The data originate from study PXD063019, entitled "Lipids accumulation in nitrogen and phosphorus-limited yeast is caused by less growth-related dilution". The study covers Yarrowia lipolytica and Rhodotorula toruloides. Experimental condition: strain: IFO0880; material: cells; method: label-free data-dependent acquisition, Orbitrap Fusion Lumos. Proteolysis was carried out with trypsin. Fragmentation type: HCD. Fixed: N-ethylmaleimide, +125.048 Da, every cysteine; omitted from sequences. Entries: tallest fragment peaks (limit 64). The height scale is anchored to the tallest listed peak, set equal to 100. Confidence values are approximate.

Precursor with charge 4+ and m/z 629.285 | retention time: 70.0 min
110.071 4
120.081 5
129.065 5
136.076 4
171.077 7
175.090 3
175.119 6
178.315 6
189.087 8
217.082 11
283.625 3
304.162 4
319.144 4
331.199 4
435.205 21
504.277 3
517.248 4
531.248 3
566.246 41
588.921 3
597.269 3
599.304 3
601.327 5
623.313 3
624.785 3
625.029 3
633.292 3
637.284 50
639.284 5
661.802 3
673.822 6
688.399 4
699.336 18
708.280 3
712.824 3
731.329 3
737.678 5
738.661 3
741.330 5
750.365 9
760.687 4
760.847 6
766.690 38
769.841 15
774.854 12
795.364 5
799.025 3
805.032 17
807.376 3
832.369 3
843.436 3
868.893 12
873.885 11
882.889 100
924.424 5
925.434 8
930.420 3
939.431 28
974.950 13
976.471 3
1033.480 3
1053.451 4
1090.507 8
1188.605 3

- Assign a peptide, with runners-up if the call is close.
  TDSDFRPSFSHFGGPEIAMMER [high]

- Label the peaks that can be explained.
  110.071 (immonium H), 120.081 (immonium F), 175.119 (y1), 189.087 (a2), 217.082 (b2), 283.625 (y4^2), 304.162 (y2), 319.144 (y5^2), 435.205 (y3), 517.248 (y9^2), 566.246 (y4), 624.785 (p-18^4), 625.029 (p-17^4), 637.284 (y5), 639.284 (b11^2), 699.336 (y18^3), 712.824 (b12^2), 737.678 (y19^3), 741.330 (b13^2), 750.365 (y6), 766.690 (y20^3), 769.841 (b14^2), 805.032 (y21^3), 873.885 (b16-18^2), 882.889 (b16^2), 930.420 (b17-18^2), 939.431 (b17^2), 974.950 (b18^2), 976.471 (y8), 1033.480 (y9), 1090.507 (y10)

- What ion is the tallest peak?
  The identity of the m/z 882.889 peak is b16^2: the first 16 residues (TDSDFRPSFSHFGGPE), charge 2+.

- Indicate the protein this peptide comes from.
  Putative UbiE/COQ5 family methyltransferase (AAT19DRAFT_8873, A0A2T0AIF7, Rhodotorula toruloides), residues 27 to 48 (other genes whose proteins hold it: 1).

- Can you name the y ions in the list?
  y1, y2, y3, y4, y5, y6, y8, y9, y10, y18, y19, y20 and y21.

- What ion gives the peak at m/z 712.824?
  m/z 712.824: b12^2, the first 12 residues (TDSDFRPSFSHF), charge 2+.